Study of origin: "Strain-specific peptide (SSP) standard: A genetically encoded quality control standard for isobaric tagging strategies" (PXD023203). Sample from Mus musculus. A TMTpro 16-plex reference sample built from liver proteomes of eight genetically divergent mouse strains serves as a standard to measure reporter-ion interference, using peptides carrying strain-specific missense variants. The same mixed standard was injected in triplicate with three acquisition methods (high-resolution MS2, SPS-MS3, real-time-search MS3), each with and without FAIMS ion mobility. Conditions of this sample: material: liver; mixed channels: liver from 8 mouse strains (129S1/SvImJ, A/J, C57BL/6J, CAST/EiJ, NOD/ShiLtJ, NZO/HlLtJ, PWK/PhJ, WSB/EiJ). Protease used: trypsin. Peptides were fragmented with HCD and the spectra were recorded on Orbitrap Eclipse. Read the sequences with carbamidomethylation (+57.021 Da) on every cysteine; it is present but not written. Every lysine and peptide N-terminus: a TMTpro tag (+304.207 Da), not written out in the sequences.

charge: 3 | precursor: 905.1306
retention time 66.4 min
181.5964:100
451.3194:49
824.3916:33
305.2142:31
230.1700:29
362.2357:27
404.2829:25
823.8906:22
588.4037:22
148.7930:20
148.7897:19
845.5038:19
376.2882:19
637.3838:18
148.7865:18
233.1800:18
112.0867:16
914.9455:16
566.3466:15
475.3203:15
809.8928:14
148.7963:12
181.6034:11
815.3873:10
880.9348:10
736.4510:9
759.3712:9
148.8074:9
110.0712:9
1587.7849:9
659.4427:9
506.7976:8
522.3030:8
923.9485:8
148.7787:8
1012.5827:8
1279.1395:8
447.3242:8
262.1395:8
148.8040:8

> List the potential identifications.
VHTVRDEECSELSMVADK
Chance of being right: 99%

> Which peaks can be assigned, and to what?
* 451.3194 = y(1)
* 566.3466 = y(2)
* 637.3838 = y(3)
* 736.4510 = y(4)
* 404.2829 = b(1)
* 1012.5827 = b(6)
* 506.7976 = b(6)++
* 759.3712 = b(10)++
* 823.8906 = b(11)++
* 923.9485 = b(13)++
* 914.9455 = b(13)-H2O++
* 376.2882 = a(1)
* 110.0712 = Imm-H
* 112.0867 = Imm-R-NH3
* 305.2142 = whole tag
* 824.3916 = b(11)++ M+1

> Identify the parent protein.
Major urinary protein 17 (Mup17, B5X0G2), residues 74 to 91; the same sequence is also encoded elsewhere (other genes: 4).